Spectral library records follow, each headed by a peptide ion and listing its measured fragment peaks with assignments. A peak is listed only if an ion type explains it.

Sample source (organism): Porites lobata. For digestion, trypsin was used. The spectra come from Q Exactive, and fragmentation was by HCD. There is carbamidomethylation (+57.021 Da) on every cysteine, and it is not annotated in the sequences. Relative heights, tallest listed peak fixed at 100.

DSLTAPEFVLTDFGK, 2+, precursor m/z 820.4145
120.081	23	immonium F
129.102	7	y1-H2O
130.087	3	y1-NH3
147.113	8	y1
155.082	4	int(TA-H2O)
169.097	4	int(AP)
173.092	5	int(TA)
173.129	7	int(SL-CO)
175.071	5	a2
185.055	3	b2-H2O
187.144	4	int(LT-CO)
197.128	13	int(LT-H2O)
199.108	7	int(PE-CO)
201.123	12	int(SL)
203.066	17	b2
204.134	9	y2
215.139	11	int(LT)
227.103	13	int(PE)
270.145	7	int(TAP)
284.160	11	int(SLT-H2O)
298.140	36	b3-H2O
302.171	4	int(SLT)
312.155	4	int(LTD-H2O)
316.150	11	b3
330.165	3	int(LTD)
334.176	4	y3-NH3
351.202	13	y3
374.171	13	int(PEF)
399.187	48	b4-H2O
417.198	16	b4
460.242	4	a5
466.229	10	y4
470.225	21	b5-H2O
473.240	10	int(PEFV)
488.235	6	b5
567.277	19	y5
576.800	17	y10^2+
586.323	6	int(PEFVL)
680.361	19	y6
779.430	9	y7
926.497	11	y8
1055.541	5	y9
1134.583	4	y10-H2O
1152.594	100	y10
1223.630	19	y11
1324.678	13	y12
Conf.: high

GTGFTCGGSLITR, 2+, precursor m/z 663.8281
120.081	47	immonium F
131.082	13	a2
133.043	6	immonium C(cam)
141.066	11	b2-H2O
159.076	21	b2
175.119	25	y1
177.102	26	int(GF-CO)
197.128	6	int(IT-H2O)
198.087	38	b3-H2O
205.097	14	int(GF)
215.139	2	int(IT)
216.098	8	b3
221.128	5	int(FT-CO)
234.090	4	int(TC-CO)
249.123	8	int(FT)
262.085	10	int(TC)
275.080	2	int(CGG)
276.166	33	y2
288.135	7	int(TGF-H2O)
306.145	11	int(TGF)
335.171	33	a4
345.155	6	b4-H2O
363.165	6	b4
389.250	12	y3
432.224	15	y8^2+
436.217	3	a5
446.204	11	b5-H2O
464.213	9	b5
473.742	12	y9-H2O^2+
482.747	14	y9^2+
502.333	9	y4
547.276	5	y10-H2O^2+
575.788	15	y11-H2O^2+
589.368	9	y5
606.233	5	b6-H2O
626.311	2	y12-H2O^2+
646.387	21	y6
654.821	6	prec-H2O^2+
686.379	2	y7-NH3
703.409	100	y7
863.439	98	y8
946.472	5	y9-H2O
964.487	99	y9
1111.554	5	y10
1168.576	11	y11
Conf.: high